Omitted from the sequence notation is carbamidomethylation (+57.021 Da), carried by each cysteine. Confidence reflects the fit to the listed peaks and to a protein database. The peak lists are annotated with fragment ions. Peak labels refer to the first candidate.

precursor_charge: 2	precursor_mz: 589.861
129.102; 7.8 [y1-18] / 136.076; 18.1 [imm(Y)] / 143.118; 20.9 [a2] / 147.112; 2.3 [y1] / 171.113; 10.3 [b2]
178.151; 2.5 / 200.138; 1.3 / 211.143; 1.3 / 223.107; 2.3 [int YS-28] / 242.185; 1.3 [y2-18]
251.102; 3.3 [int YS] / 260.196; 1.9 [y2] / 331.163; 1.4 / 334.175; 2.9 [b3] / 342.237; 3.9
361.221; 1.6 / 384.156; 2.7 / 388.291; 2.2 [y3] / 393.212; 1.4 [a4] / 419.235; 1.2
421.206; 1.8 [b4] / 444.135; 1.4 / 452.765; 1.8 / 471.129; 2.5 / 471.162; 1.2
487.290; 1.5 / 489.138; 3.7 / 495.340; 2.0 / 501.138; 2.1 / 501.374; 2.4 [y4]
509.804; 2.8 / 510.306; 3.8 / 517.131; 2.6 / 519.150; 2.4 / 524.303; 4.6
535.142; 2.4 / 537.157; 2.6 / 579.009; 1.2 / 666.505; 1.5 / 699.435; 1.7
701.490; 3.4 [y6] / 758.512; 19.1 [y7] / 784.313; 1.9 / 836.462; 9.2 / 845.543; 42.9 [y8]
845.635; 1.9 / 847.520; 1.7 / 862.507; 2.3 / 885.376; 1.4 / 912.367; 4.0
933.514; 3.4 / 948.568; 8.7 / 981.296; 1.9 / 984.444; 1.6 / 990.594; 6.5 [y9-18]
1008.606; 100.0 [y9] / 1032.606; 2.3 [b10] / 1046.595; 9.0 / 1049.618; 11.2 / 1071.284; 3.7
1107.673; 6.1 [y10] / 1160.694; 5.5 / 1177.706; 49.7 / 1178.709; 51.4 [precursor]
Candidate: AVYSGISLKLK
Reliability: 99%
Modifications: none | Formula: C55H95N13O15 | Intensity explained: 64% | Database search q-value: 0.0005 | Protein: Unhealthy ribosome biogenesis protein 2 homolog (URB2, Q14146) | Protein positions: 3-13
Probably mixed in: RPKLPEDPLL, charge 2, m/z 589.35; its peaks: y3 342.24, b4 495.34, b7 836.46, b8 933.51, b9 1046.60

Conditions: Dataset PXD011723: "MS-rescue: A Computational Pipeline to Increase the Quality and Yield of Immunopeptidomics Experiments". Taxon: Homo sapiens. Data were acquired on peptides that had not been treated with a protease. The experiment used Orbitrap Fusion Lumos as its mass spectrometer.